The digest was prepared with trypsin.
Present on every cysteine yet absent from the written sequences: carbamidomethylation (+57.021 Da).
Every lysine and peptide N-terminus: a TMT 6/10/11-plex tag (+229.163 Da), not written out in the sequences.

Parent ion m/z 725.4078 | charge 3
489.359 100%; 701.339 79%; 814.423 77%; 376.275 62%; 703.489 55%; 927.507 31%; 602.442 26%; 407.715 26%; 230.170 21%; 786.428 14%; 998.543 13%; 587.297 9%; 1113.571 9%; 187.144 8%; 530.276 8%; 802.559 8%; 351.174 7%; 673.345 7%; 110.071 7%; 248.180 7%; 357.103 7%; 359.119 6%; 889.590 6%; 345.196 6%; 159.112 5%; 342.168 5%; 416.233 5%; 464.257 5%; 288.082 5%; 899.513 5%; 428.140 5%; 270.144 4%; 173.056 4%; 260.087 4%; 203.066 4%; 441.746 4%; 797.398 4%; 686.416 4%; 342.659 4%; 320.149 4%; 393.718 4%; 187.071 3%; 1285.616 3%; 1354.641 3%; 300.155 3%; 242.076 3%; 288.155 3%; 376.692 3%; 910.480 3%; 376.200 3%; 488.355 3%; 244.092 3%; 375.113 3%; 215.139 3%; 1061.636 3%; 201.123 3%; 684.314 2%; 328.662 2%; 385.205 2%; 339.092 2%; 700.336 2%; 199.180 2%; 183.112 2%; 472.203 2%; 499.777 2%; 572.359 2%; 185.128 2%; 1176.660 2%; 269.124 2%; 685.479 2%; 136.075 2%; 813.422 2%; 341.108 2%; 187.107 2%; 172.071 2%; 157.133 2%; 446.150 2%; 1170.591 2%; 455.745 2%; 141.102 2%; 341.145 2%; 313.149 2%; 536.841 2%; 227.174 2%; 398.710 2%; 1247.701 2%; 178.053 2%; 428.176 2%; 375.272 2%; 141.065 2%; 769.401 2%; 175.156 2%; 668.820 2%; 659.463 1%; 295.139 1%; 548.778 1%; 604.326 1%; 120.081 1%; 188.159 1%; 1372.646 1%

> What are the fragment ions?
y_1 +K 376.275; y_2 +I 489.359; y_3 +I 602.442; y_4 +T 703.489; y_5 +V 802.559; y_6 +S 889.590; y_8 +GD 1061.636; y_9 +D 1176.660; y_10 +A 1247.701; b_1 +D 345.196; b_2 +A 416.233; b_3 +N 530.276; b_4 +G 587.297; b_5 +N 701.339; b_6 +L 814.423; b_7 +L 927.507; b_8 +A 998.543; b_9 +D 1113.571; b_10 +G 1170.591; b_11 +D 1285.616; b_12 +S 1372.646; y_4-H2O 685.479; b_5-NH3 684.314; b_6-NH3 797.398; b_7-NH3 910.480; b_12-H2O 1354.641; a_5 673.345; a_6 786.428; a_7 899.513; internal LA-CO 157.133; internal SV-CO 159.112; internal NG 172.071; internal DG 173.056; internal VT-H2O 183.112; internal LA 185.128; internal AD 187.071; internal SV 187.107; internal TI-CO 187.144; internal LL-CO 199.180; internal VT 201.123; internal DS 203.066; internal TI 215.139; internal LL 227.174; internal GDS-H2O 242.076; internal ADG 244.092; internal GDS 260.087; internal SVT-H2O 270.144; internal DGD 288.082; internal SVT 288.155; internal LAD 300.155; internal ADGD 359.119; internal DGDS 375.113; cleaved tag 230.170

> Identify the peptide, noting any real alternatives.
* DANGNLLADGDSVTIIK - near certain

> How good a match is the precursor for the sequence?
theoretical_mz=725.4071; error=+0.9 ppm.

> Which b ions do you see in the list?
b1, b2, b3, b4, b5, b6, b7, b8, b9, b10, b11 and b12.

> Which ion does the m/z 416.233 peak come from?
m/z 416.233 corresponds to b_2, i.e. the first 2 residues (DA), charge 1+.

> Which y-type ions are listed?
y1, y2, y3, y4, y5, y6, y8, y9 and y10.